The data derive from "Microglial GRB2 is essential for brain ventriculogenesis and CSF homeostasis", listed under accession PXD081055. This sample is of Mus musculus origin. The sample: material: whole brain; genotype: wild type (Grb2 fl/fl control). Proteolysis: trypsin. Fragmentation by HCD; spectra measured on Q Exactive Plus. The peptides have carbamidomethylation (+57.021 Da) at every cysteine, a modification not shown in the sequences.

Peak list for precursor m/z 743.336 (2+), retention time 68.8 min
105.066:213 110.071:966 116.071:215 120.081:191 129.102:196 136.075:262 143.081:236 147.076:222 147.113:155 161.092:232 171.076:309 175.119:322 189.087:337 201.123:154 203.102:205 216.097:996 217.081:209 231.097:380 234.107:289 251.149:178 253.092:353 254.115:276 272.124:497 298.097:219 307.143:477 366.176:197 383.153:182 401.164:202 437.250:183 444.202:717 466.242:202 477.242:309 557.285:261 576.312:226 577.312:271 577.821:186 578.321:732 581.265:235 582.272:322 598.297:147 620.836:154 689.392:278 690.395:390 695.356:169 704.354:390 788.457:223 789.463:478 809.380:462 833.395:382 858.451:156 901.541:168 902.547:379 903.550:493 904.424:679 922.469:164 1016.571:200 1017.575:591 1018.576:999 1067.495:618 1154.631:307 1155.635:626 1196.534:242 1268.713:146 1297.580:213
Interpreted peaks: 147.113 [y1 +K] | 307.143 [y2 +C] | 444.202 [y3 +H] | 557.285 [y4 +L] | 704.354 [y5 +F] | 833.395 [y6 +E] | 904.424 [y7 +A] | 1067.495 [y8 +Y] | 1196.534 [y9 +E] | 1297.580 [y10 +T] | 189.087 [b2 +ST] | 129.102 [y1-H2O] | 171.076 [b2-H2O] | 272.124 [b3-H2O] | 401.164 [b4-H2O] | 581.265 [b10-H2O++] | 161.092 [a2] | 110.071 [imm. H] | 120.081 [imm. F] | 136.075 [imm. Y]
Top candidate: STTEYAEFLHCK (near certain)
Modifications: only the fixed ones
Elemental formula: C65H96N16O22S
Theoretical neutral mass: 1484.6606 Da
Backbone bonds with an ion: 10 of 11
From protein: Dynamin-1 (Dnm1, P39053)
Protein's organism: Mus musculus
Peptide ends: one end was not made by the enzyme
Stretches of unproven order: S1-T2